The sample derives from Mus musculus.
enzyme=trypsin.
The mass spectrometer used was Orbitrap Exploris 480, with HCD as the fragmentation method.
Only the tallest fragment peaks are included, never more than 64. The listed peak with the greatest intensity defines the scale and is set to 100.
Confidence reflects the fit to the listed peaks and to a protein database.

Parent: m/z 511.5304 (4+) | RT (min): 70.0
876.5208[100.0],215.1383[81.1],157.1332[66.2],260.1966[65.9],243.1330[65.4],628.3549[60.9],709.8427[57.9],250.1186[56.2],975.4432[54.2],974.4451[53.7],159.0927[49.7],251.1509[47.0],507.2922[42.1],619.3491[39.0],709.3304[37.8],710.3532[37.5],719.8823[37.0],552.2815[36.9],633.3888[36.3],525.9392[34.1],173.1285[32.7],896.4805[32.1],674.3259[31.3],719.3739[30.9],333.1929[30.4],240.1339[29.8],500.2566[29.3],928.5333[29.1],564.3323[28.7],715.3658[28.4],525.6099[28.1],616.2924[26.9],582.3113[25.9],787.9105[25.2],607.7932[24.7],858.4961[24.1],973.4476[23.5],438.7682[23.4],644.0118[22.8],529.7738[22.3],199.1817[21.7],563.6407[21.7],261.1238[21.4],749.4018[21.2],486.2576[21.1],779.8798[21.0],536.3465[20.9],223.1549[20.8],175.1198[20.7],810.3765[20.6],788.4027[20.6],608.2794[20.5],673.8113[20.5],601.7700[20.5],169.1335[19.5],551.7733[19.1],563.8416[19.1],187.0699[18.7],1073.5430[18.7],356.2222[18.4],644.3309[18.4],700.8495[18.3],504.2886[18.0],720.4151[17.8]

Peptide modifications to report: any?
Modifications to report: none.

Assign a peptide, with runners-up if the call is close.
IEILHGSEHVAHSPYILK
Match probability: 0.99

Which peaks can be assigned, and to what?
[(215.1383, "a2"), (243.1330, "b2"), (260.1966, "y2"), (356.2222, "b3"), (525.6099, "y14+++"), (525.9392, "y14+++ M+1"), (536.3465, "y4"), (633.3888, "y5"), (644.0118, "y17+++"), (719.3739, "y13++"), (719.8823, "y13++ M+1"), (720.4151, "y6"), (787.9105, "y14++"), (928.5333, "y8")]

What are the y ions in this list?
y2, y4, y5, y6, y8, y13, y14 and y17.

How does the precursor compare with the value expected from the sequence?
Theoretical m/z 511.5310; mass error -1.2 ppm.